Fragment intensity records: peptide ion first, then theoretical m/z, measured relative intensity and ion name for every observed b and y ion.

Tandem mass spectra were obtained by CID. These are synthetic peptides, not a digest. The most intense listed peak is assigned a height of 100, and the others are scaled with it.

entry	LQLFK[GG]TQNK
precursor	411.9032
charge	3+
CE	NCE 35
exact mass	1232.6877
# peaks
131.081=3 [y2++]
147.113=1 [y1]
242.150=28 [b2]
245.635=1 [y4++]
261.156=8 [y2]
355.234=13 [b3]
366.704=24 [y5++]
372.724=8 [b5++]
389.214=10 [y3]
423.248=2 [b6++]
440.238=26 [y6++]
490.262=23 [y4]
496.780=100 [y7++]
502.302=13 [b4]
544.298=2 [b8++]
560.809=19 [y8++]
732.400=4 [y5]

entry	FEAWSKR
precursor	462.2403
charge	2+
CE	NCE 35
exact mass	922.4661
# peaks
175.119=8 [y1]
277.118=39 [b2]
288.666=2 [y4++]
303.214=4 [y2]
324.185=44 [y5++]
348.155=14 [b3]
375.184=7 [b6++]
388.706=19 [y6++]
390.246=27 [y3]
534.235=4 [b4]
576.325=32 [y4]
621.267=2 [b5]
647.362=100 [y5]
749.362=5 [b6]
776.405=10 [y6]

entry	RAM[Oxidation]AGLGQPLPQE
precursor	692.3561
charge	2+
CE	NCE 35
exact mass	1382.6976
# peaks
276.119=1 [y2]
373.172=52 [y3]
446.218=1 [b4]
486.256=1 [y4]
506.274=2 [b10++]
554.800=3 [b11++]
583.309=33 [y5]
616.324=8 [b6]
618.830=14 [b12++]
673.345=5 [b7]
711.367=1 [y6]
768.389=6 [y7]
801.404=44 [b8]
881.473=1 [y8]
898.456=2 [b9]
938.494=2 [y9]
1009.531=1 [y10]
1011.540=100 [b10]

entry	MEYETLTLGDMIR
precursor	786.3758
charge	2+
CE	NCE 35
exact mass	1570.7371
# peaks
261.090=5 [b2]
288.203=2 [y2]
419.243=9 [y3]
424.154=5 [b3]
510.281=2 [y9++]
534.270=19 [y4]
553.196=9 [b4]
591.292=100 [y5]
654.244=12 [b5]
656.334=20 [y11++]
704.376=34 [y6]
720.856=3 [y12++]
767.328=32 [b6]
805.424=60 [y7]
868.376=8 [b7]
918.508=18 [y8]
981.460=17 [b8]
1019.555=23 [y9]
1038.481=10 [b9]
1148.598=10 [y10]
1153.508=6 [b10]
1284.549=4 [b11]
1311.661=15 [y11]
1397.633=8 [b12]

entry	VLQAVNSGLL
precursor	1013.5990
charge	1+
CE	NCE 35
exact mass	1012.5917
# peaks
341.218=3 [b3]
412.255=4 [b4]
503.282=7 [y5]
511.324=20 [b5]
602.351=4 [y6]
625.367=12 [b6]
673.388=5 [y7]
712.399=18 [b7]
769.420=15 [b8]
801.446=8 [y8]
882.504=100 [b9]

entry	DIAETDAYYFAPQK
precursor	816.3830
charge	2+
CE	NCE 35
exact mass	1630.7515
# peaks
275.171=1 [y2]
300.155=6 [b3]
372.224=86 [y3]
429.198=10 [b4]
443.261=100 [y4]
458.732=6 [y7++]
494.250=4 [y8++]
530.246=13 [b5]
551.764=2 [y9++]
590.330=47 [y5]
602.288=6 [y10++]
645.273=35 [b6]
666.809=22 [y11++]
702.328=41 [y12++]
716.310=89 [b7]
753.393=78 [y6]
758.870=17 [y13++]
879.373=36 [b8]
916.456=38 [y7]
987.493=34 [y8]
1042.436=30 [b9]
1102.520=31 [y9]
1189.505=88 [b10]
1203.568=28 [y10]
1260.542=94 [b11]
1332.611=9 [y11]
1403.648=9 [y12]
1485.653=5 [b13]

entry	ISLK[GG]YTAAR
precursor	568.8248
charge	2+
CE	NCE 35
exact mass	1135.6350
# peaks
175.119=6 [y1]
201.123=2 [b2]
246.156=8 [y2]
314.207=1 [b3]
317.193=14 [y3]
410.732=1 [b6++]
412.225=16 [y6++]
418.241=23 [y4]
446.250=7 [b7++]
468.767=100 [y7++]
481.769=3 [b8++]
512.283=60 [y8++]
556.345=35 [b4]
581.304=65 [y5]
719.409=14 [b5]
820.456=10 [b6]
823.442=25 [y6]
891.493=6 [b7]
936.526=11 [y7]
962.531=6 [b8]
1023.558=3 [y8]

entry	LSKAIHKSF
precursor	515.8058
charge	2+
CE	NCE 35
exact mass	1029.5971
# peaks
166.086=12 [y1]
201.123=3 [b2]
253.118=25 [y2]
316.182=2 [y5++]
329.218=10 [b3]
381.213=42 [y3]
389.750=100 [b7++]
400.255=23 [b4]
415.748=96 [y7++]
433.266=98 [b8++]
459.264=60 [y8++]
631.356=31 [y5]
650.398=46 [b6]
702.393=43 [y6]
778.493=50 [b7]
830.488=18 [y7]
865.525=2 [b8]
917.520=6 [y8]